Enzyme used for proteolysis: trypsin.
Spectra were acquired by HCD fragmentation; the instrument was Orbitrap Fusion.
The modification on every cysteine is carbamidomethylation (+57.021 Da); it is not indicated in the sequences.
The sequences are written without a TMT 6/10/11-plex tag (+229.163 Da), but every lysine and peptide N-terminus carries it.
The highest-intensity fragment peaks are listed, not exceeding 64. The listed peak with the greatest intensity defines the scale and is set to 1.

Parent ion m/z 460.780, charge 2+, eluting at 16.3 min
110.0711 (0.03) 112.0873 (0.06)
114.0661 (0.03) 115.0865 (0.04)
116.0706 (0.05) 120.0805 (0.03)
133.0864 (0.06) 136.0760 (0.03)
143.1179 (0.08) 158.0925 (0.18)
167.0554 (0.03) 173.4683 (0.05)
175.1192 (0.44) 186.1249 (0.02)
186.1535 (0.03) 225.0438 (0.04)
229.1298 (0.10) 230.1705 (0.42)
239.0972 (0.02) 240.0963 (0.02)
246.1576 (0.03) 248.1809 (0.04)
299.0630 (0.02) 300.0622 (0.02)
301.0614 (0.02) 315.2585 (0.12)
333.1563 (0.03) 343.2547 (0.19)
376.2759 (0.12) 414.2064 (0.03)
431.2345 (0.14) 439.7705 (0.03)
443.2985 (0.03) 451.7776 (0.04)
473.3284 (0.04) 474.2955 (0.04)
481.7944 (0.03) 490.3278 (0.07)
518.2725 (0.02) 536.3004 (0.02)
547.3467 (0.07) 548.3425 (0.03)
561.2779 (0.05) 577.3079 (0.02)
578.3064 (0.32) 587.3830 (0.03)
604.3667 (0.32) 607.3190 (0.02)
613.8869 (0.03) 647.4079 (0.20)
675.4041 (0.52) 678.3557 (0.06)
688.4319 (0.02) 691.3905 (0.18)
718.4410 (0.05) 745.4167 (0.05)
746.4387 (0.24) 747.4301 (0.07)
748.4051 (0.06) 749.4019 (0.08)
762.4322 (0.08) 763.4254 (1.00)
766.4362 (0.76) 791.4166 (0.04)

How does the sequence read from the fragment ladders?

The precursor's neutral mass is 919.545 Da, given m/z 460.780 and charge 2+.

y-ion ladder, read starting at the C-terminus, from H2O plus a proton (19.018):
y1 175.1192: +156.1014 = R
y2 246.1576: +71.0384 = A
y(n) 431.2345: +185.0769 = a gap that may be A + N, or G + Q (this step gives no order)
y(n) 578.3064: +147.0719 = F
MH+ minus the last y ion: 342.25 = L/I with the terminal +229.16

Reading from the N-terminal end, the b series starts at a proton (1.007):
b1 343.2547: +342.2474 = L/I with the terminal +229.16
b2 490.3278: +147.0731 = F
b3 547.3467: +57.0189 = G
b4 604.3667: +57.0200 = G
b5 675.4041: +71.0374 = A
b6 746.4387: +71.0346 = A
Final b -> MH+ less water: 156.10 = R

For the matched peptide, LFGGAAR, the calculated mass is 919.544 Da. Telling L from I takes more than these masses.

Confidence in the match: 0.99
Assigned peaks: y1 175.1192, y2 246.1576, y5 431.2345, y6 578.3064, b1 343.2547, b2 490.3278, b3 547.3467, b4 604.3667, b5 675.4041, b6 746.4387, y1-NH3 158.0925, y2-NH3 229.1298, y5-NH3 414.2064, y6-NH3 561.2779, a1 315.2585, a5 647.4079, parent-H2O(2+) 451.7776, FGGA internal 333.1563, imm(R-NH3) 112.0873, imm(F) 120.0805, whole tag 230.1705